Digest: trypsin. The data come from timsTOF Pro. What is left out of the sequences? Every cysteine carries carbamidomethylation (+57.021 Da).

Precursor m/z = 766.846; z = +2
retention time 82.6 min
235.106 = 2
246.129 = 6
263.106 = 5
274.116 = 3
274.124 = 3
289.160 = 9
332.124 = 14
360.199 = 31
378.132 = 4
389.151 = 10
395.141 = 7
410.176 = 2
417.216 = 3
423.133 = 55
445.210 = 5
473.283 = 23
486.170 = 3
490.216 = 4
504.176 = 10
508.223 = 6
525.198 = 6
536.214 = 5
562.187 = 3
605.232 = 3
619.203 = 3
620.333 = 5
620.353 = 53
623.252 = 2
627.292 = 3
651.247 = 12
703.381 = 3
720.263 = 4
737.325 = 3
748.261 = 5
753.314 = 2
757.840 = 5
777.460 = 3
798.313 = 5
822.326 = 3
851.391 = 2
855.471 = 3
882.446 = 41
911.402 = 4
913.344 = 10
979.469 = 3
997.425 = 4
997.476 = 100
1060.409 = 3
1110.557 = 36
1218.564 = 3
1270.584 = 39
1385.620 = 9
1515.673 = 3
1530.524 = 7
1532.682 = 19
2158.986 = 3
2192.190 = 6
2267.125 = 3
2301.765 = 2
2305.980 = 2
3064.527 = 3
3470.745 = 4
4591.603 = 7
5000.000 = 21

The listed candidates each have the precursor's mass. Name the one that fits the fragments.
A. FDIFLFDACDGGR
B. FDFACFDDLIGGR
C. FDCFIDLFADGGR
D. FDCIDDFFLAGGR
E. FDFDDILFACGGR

Option D. Matched ions (b and y): 4 for A, 5 for B, 8 for C, 15 for D and 7 for E.

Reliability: very high
Assigned peaks: y9 (997.476) | b3 (423.133) | y6 (620.353) | y8 (882.446) | y11 (1270.584) | y10 (1110.557) | y4 (360.199) | y5 (473.283) | precursor (1532.682) | b5 (651.247) | int. DCI (389.151) | int. DCID (504.176) | b7 (913.344) | y12 (1385.620) | y3 (289.160) | a3 (395.141) | int. CI-CO (246.129) | int. DDFF (525.198) | a4 (508.223) | b6-H2O (748.261) | b4 (536.214) | b2 (263.106) | precursor-H2O++ (757.840) | int. DDF (378.132) | y9-H2O (979.469) | b8 (1060.409) | y11-NH3++ (627.292) | int. CI (274.124) | a2 (235.106) | a5 (623.252)